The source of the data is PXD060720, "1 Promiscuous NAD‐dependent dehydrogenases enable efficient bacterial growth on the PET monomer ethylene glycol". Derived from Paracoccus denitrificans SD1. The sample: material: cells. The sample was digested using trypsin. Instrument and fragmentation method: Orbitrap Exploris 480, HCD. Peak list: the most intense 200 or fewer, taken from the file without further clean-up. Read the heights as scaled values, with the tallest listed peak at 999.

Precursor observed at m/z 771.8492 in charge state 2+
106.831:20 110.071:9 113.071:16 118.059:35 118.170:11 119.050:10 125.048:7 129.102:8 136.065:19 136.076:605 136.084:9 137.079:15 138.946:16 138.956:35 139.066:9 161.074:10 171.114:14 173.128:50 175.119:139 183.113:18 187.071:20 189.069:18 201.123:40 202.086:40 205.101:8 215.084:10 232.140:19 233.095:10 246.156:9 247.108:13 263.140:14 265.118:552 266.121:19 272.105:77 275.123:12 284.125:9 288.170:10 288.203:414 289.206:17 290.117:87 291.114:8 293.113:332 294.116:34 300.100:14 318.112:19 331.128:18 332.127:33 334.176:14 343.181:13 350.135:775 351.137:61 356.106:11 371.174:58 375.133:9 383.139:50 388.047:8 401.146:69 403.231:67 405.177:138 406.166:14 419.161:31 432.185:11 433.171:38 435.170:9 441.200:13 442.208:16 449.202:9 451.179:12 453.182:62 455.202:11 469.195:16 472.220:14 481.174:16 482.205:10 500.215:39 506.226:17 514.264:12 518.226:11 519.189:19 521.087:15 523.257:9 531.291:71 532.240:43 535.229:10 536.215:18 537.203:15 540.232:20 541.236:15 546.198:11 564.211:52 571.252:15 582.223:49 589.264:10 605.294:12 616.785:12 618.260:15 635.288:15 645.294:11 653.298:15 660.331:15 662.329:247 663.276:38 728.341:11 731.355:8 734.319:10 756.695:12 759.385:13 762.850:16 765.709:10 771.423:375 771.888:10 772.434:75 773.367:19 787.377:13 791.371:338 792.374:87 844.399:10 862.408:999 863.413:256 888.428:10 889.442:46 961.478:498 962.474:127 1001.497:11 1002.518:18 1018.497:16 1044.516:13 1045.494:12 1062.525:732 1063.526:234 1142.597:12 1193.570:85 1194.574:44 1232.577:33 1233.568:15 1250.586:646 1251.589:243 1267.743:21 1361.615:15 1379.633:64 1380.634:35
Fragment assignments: 136.08: immonium Y | 137.08: immonium Y M+1 | 161.07: int. GM-CO | 171.11: int. VA | 173.13: int. TV-CO | 175.12: y1 | 183.11: int. TV-H2O | 187.07: int. EG | 189.07: int. GM | 201.12: int. TV | 205.10: int. MT-CO | 215.08: int. MT-H2O | 233.10: int. MT | 265.12: a2 | 266.12: a2 M+1 | 272.11: int. GMT-H2O | 288.20: y2 | 289.21: y2 M+1 | 290.12: int. GMT | 293.11: b2 | 294.12: b2 M+1 | 300.10: int. EGM-H2O | 318.11: int. EGM | 332.13: b3-H2O | 350.14: b3 | 351.14: b3 M+1 | 375.13: int. MQD | 403.23: y3 | 419.16: int. EGMT | 453.18: a4 | 481.17: b4 | 514.26: y4-NH3 | 523.26: y9-NH3²⁺ | 531.29: y4 | 564.21: b5-H2O | 582.22: b5 | 662.33: y5 | 663.28: b6-H2O | 734.32: b7-H2O | 762.85: parent-H2O²⁺ | 791.37: y6 | 792.37: y6 M+1 | 844.40: y7-H2O | 862.41: y7 | 863.41: y7 M+1 | 961.48: y8 | 962.47: y8 M+1 | 1044.52: y9-H2O | 1045.49: y9-NH3 | 1062.53: y9 | 1063.53: y9 M+1 | 1193.57: y10 | 1194.57: y10 M+1 | 1232.58: y11-H2O | 1250.59: y11 | 1251.59: y11 M+1 | 1361.62: y12-H2O | 1379.63: y12 | 1380.63: y12 M+1
Best candidate: YEGMTVAEMQDLR (0.99)
Modified residues: none | Elemental formula: C64H103N17O23S2 | Calculated monoisotopic mass: 1541.6854 Da | Precursor error: -1.0 ppm | Share of listed intensity explained: 82% | From protein: Large ribosomal subunit protein uL10 (rplJ, A1B013) | Residues: 28-40 | Measured neutral mass: 1541.684 Da | Order not shown by the fragments: none